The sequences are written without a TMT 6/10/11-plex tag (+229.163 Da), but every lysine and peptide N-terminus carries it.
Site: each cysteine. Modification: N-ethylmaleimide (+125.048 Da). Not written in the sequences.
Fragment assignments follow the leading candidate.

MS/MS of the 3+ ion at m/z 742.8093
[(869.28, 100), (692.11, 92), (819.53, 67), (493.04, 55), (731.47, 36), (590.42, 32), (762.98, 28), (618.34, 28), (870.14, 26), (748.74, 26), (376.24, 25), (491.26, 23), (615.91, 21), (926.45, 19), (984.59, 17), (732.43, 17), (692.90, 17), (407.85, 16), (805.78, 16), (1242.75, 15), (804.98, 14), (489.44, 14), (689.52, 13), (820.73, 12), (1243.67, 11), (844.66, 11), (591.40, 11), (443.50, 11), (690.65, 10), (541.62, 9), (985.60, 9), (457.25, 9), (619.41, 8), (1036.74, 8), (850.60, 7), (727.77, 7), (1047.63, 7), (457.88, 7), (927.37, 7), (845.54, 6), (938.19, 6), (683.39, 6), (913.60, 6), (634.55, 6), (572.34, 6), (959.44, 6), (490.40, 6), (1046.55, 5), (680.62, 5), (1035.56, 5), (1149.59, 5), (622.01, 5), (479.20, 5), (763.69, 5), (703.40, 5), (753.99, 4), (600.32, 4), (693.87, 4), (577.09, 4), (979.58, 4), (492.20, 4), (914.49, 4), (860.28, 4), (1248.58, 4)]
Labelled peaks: y1 +K = 376.24 | y2 +I = 489.44 | y3 +E = 618.34 | y4 +I = 731.47 | y5 +I = 844.66 | y6 +D = 959.44 | y7 +S = 1046.55 | y9 +PV = 1242.75 | y9++ = 622.01 | b3++ +KLN = 407.85 | b4 +V = 913.60 | b4++ = 457.25 | b5 +A = 984.59 | b5++ = 493.04 | b6++ +P = 541.62 | b7++ +V = 590.42 | b8++ +S = 634.55 | b9++ +D = 692.11 | b10++ +I = 748.74 | b11++ +I = 804.98 | b12++ +E = 869.28 | b13++ +I = 926.45 | y3-H2O = 600.32 | y2 iso1 = 490.40 | y3 iso1 = 619.41 | y4 iso1 = 732.43 | y5 iso1 = 845.54 | b4 iso1 = 914.49 | b5 iso1 = 985.60 | y9 iso1 = 1243.67
Possible peptides:
  KLNVAPVSDIIEIK	99%
PTMs: only the fixed ones; Monoisotopic mass: 2225.3967 Da; Precursor error: +4.2 ppm; Cleavages seen: 11 of 13; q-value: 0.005; Observed mass: 2225.406 Da; Cleavage: one end was not made by the enzyme

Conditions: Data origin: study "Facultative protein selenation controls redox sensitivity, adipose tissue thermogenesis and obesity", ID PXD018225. In terms of species, the sample is from Mus musculus. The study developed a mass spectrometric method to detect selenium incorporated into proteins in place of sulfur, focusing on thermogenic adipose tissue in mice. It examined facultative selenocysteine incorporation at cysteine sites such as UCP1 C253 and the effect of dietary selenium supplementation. Proteins were proteolysed with trypsin. Mass spectrometer: LTQ Orbitrap Velos. Fragmentation method: CID. Expect fragment mass errors of up to 0.5 m/z.